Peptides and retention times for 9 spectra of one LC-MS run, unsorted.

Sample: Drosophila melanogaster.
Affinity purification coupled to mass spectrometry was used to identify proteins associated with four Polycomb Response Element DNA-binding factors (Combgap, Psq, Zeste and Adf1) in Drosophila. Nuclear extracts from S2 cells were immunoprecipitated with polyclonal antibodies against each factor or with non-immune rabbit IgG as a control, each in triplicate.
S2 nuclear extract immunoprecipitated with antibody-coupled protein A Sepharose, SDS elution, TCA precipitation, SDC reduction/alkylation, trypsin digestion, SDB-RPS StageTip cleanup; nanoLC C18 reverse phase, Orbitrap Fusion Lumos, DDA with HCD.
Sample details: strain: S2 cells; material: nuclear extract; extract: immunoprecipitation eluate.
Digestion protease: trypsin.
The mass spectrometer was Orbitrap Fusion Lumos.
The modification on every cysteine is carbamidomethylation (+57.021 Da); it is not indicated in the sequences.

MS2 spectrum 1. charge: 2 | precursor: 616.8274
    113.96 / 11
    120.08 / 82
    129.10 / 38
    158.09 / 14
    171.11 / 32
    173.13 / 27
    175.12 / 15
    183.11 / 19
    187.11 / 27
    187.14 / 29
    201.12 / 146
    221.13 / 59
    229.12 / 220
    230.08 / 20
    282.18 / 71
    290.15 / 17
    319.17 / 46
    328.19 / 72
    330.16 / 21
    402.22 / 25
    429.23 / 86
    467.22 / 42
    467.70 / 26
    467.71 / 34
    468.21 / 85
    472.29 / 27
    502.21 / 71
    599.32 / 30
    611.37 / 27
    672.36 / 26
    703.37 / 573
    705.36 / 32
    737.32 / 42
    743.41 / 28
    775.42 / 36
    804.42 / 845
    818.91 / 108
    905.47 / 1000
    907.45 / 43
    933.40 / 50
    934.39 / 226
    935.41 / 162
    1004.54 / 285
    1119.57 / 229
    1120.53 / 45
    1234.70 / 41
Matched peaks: y1 +R = 175.12, y3 +SG = 319.17, y7 = 703.37, y8 +T = 804.42, y9 +T = 905.47, y10 +V = 1004.54, y11 +D = 1119.57, b2 +ID = 229.12, b3 +V = 328.19, b4 +T = 429.23, y1-NH3 = 158.09, y6-NH3 = 599.32, a2 = 201.12
Peptide: IDVTTSPSLSGR (confident)
tR = 28.6 min

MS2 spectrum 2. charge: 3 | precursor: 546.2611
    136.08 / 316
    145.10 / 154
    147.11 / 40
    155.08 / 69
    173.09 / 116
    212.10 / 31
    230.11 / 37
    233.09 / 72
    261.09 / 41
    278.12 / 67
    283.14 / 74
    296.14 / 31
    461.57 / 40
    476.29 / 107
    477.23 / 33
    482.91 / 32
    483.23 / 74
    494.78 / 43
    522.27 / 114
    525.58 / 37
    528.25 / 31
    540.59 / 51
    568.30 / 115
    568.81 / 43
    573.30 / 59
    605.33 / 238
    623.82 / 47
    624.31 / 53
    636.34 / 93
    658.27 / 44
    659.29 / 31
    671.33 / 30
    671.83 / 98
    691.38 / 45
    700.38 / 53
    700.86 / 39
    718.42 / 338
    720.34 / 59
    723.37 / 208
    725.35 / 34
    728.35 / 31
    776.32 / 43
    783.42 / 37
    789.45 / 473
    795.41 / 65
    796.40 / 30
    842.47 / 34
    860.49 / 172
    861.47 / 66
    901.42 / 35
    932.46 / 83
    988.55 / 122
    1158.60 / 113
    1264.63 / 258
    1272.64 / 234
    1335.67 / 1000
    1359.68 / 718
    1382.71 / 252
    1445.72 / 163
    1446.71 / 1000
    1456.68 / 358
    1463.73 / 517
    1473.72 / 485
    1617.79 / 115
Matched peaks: y1 +K = 147.11, y5 = 573.30, y10 = 1158.60, y11 +N = 1272.64, y12 +S = 1359.68, y13 +N = 1473.72, b2 +YN = 278.12, y4-NH3++ = 230.11, y12-H2O++ = 671.33, y12-NH3++ = 671.83, y13-NH3 = 1456.68, y13-H2O++ = 728.35, b2-NH3 = 261.09, precursor-NH3+++ = 540.59, Y immonium = 136.08
Peptide: YNSNDNSLRPTNNK (confident)
Probably mixed in: ATQAEM[Oxidation]QAALESNKK, charge 3, m/z 545.94; its peaks: y4 = 476.29, y5 = 605.33, y6 = 718.42, y7 = 789.45, y8 = 860.49, y9 = 988.55, y11 = 1264.63, y12 = 1335.67, y13 = 1463.73
tR = 16.2 min

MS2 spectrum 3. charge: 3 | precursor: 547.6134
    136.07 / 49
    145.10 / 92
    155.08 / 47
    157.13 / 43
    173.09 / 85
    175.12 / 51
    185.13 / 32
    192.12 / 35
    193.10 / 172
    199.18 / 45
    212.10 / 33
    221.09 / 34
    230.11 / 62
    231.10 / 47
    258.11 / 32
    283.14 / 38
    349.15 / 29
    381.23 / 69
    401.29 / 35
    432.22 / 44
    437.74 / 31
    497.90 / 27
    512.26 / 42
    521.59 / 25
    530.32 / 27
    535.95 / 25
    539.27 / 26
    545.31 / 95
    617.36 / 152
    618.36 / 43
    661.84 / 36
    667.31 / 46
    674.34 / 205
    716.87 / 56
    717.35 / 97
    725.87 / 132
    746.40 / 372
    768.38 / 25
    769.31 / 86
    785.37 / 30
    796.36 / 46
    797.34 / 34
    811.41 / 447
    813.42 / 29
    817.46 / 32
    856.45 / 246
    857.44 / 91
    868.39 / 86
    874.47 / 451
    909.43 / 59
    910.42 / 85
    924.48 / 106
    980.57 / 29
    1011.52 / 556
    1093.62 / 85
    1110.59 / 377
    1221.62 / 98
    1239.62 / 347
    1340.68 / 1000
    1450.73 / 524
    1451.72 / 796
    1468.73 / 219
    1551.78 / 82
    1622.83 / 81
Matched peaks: y1 +R = 175.12, y3 +QE = 432.22, y4 +L = 545.31, y5 +E = 674.34, y6 +H = 811.41, y7 +L = 924.48, y8 +S = 1011.52, y9 +V = 1110.59, y10 +E = 1239.62, y11 +T = 1340.68, y12 +Q = 1468.73, b2 +AT = 173.09, b7 = 717.35, y10-H2O = 1221.62, y11-H2O++ = 661.84, y12-H2O = 1450.73, y12-NH3 = 1451.72, y12-H2O++ = 725.87, y13-H2O = 1551.78, b2-H2O = 155.08, b3-H2O = 283.14, a2 = 145.10, int TQ-H2O = 212.10, int TQ = 230.11, int TE = 231.10, int QE = 258.11
Peptide: ATQTEVSLHELQER (confident)
Probably mixed in: GYQESEILR, charge 2, m/z 547.78; its peaks: b2 = 221.09, b3 = 349.15, y3 = 401.29, y5 = 617.36, y6 = 746.40
tR = 29.9 min

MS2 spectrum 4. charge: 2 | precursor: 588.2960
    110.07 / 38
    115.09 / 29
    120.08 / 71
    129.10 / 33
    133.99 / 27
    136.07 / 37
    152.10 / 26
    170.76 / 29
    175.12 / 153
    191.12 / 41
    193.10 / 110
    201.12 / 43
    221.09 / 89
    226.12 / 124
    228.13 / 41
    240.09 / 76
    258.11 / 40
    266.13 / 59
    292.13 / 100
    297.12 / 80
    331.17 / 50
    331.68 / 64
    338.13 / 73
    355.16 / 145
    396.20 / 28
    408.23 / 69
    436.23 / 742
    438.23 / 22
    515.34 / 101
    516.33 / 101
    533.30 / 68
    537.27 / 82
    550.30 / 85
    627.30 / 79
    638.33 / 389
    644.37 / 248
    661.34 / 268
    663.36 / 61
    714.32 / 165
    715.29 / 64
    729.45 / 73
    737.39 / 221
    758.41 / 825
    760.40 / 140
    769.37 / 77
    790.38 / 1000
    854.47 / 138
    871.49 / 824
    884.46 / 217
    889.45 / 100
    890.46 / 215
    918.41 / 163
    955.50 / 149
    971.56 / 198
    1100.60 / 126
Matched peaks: y1 +R = 175.12, y5 = 638.33, y6 +V = 737.39, y7 +F = 884.46, y8 +A = 955.50, b2 +GY = 221.09, b3 +A = 292.13, a2 = 193.10, F immonium = 120.08, Y immonium = 136.07
Peptide: GYAFVTFTNR (confident)
Probably mixed in: HQGLPQEVLNENLLR, charge 3, m/z 587.32; its peaks: b2 = 266.13, b4 = 436.23, y5 = 644.37, b6 = 661.34, y6 = 758.41, b7 = 790.38, y7 = 871.49, b8 = 889.45
tR = 50.9 min

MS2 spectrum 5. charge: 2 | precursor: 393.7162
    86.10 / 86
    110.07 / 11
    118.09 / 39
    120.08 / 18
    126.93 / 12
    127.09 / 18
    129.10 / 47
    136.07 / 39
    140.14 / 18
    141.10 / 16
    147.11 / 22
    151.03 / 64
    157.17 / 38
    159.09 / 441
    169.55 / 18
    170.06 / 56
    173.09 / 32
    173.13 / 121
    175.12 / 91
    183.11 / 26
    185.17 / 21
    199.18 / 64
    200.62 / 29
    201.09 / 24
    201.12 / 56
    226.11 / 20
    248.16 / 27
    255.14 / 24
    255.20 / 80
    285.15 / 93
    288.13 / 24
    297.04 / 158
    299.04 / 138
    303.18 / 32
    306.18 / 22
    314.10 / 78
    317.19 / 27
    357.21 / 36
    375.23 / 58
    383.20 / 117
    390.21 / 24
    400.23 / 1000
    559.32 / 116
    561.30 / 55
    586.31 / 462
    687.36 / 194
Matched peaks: y1 +R = 175.12, y3 +GA = 303.18, y4 +P = 400.23, y4++ = 200.62, y5 +W = 586.31, b2 +VT = 201.12, y4-NH3 = 383.20, y5-NH3++ = 285.15, b2-H2O = 183.11, a2 = 173.13, int TW = 288.13, W immonium = 159.09
Peptide: VTWPGAR (confident)
tR = 29.8 min

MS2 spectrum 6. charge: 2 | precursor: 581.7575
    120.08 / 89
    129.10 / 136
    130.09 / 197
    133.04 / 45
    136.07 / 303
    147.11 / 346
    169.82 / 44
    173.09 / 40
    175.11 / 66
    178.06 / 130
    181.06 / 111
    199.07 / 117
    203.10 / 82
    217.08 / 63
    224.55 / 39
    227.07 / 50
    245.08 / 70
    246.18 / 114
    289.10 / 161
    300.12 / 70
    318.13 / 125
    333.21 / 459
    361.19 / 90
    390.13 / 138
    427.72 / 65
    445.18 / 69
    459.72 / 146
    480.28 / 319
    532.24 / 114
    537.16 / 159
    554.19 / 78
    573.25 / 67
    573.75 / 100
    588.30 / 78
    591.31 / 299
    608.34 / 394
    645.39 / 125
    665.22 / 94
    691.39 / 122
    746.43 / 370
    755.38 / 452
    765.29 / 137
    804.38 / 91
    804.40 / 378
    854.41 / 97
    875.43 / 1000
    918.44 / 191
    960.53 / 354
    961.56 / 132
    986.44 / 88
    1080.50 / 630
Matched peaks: y1 +K = 147.11, y2 +V = 246.18, y3 +S = 333.21, y4 +F = 480.28, y5 +Q = 608.34, y6 +M[Oxidation] = 755.38, y7 +Y = 918.44, y7++ = 459.72, b2 +ED = 245.08, y1-H2O = 129.10, y1-NH3 = 130.09, y5-NH3 = 591.31, b2-H2O = 227.07, b3-H2O = 390.13, b4-H2O = 537.16, b5-H2O = 665.22, a2 = 217.08, precursor-NH3++ = 573.25, int DYM[Oxidation]Q = 554.19, F immonium = 120.08, Y immonium = 136.07
Peptide: EDYM[Oxidation]QFSVK (confident)
tR = 30.6 min

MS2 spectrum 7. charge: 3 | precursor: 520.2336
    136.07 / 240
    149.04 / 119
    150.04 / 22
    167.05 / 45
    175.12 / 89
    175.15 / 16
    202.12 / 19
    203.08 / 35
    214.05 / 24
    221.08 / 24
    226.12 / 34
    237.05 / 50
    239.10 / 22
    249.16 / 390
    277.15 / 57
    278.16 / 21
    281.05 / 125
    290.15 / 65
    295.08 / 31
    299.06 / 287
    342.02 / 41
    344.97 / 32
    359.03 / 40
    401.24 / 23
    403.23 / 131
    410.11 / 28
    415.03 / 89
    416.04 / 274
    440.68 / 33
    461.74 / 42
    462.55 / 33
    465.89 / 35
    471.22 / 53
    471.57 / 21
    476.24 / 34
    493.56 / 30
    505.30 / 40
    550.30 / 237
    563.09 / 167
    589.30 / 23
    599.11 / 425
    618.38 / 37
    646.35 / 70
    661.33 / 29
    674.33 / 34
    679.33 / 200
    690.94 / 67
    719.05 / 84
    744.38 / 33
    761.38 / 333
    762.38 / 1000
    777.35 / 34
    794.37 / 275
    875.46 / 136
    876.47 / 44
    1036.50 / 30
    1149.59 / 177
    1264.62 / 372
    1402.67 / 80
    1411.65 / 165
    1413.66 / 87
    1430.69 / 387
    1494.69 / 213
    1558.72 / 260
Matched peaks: y1 +R = 175.12, y2 +D = 290.15, y3 +I = 403.23, y3++ = 202.12, y4 +F = 550.30, y5 +E = 679.33, y6 +D = 794.37, y7++ +K = 461.74, y8 +N = 1036.50, y9 +L = 1149.59, y10 +D = 1264.62, y11 +M[Oxidation] = 1411.65, y11+++ = 471.22, b2 +M[Oxidation]M[Oxidation] = 295.08, b3 +D = 410.11, b7++ = 440.68, y5-H2O = 661.33, y6-NH3 = 777.35
Peptide: M[Oxidation]M[Oxidation]DLNKDEFIDR (confident)
tR = 28.1 min

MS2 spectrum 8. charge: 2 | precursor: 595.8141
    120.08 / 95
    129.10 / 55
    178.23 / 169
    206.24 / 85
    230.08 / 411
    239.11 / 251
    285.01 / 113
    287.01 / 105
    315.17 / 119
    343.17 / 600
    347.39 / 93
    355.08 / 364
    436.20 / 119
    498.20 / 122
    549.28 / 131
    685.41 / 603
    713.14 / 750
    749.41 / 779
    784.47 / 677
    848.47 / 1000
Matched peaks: y3 +NM[Oxidation]R = 436.20, y4 +L = 549.28, y6 +SL = 749.41, y7 +V = 848.47, b2 +ND = 230.08, b3 +I = 343.17, y6-CH4SO = 685.41, y7-CH4SO = 784.47, a3 = 315.17
Peptide: NDIVSLLNM[Oxidation]R (confident)
tR = 53.8 min

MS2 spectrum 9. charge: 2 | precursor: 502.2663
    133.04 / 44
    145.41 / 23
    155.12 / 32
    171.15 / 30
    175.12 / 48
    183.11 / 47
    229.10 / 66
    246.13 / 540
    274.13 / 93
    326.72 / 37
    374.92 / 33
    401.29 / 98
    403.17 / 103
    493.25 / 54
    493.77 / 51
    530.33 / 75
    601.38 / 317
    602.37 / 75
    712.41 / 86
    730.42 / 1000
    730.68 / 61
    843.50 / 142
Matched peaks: y1 +R = 175.12, y3 +LL = 401.29, y4 +E = 530.33, y5 +A = 601.38, y6 +E = 730.42, y7 +L = 843.50, b2 +CL = 274.13, b3 +E = 403.17, y6-H2O = 712.41, a1 = 133.04, a2 = 246.13, precursor-H2O++ = 493.25
Peptide: CLEAELLR (confident)
tR = 44.2 min